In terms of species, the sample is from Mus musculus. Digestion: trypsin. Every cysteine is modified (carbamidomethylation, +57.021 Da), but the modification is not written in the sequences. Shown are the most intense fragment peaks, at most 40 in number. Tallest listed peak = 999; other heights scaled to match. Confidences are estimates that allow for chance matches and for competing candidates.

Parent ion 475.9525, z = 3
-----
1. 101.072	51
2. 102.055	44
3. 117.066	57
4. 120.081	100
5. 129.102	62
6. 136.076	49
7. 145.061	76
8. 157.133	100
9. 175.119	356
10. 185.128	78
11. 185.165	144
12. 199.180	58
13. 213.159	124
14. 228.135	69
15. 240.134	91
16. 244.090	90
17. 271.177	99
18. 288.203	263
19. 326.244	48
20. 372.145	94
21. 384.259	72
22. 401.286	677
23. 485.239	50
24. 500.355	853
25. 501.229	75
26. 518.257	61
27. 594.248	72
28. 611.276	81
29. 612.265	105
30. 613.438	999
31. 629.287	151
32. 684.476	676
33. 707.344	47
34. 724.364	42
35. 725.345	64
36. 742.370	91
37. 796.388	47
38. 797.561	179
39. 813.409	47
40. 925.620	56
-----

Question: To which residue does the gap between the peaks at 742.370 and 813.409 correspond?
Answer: With a residue mass of 71.037, alanine (A) matches the gap of 71.039.

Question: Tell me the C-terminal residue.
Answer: It is arginine (R).

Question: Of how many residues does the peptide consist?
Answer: Its length is 13 residues.

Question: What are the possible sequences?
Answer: GSLNEQIALVLIR
Confidence: 0.99
Alternatives: none

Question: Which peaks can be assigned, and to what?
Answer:
175.119  y1
288.203  y2
401.286  y3
500.355  y4
613.438  y5
684.476  y6
797.561  y7
925.620  y8
145.061  b2
501.229  b5
629.287  b6
742.370  b7
813.409  b8
271.177  y2-NH3
384.259  y3-NH3
240.134  b3-H2O
611.276  b6-H2O
612.265  b6-NH3
724.364  b7-H2O
725.345  b7-NH3
796.388  b8-NH3
117.066  a2
157.133  internal IA-CO
185.128  internal IA
185.165  internal LV-CO
213.159  internal LV
228.135  internal LN
326.244  internal LVL
485.239  internal LNEQ
101.072  imm(Q)
102.055  imm(E)

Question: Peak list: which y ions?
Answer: y1, y2, y3, y4, y5, y6, y7 and y8.

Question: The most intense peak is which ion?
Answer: Peak at m/z 613.438, assigned y5: the last 5 residues (LVLIR), charge 1+.

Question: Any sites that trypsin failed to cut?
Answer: No.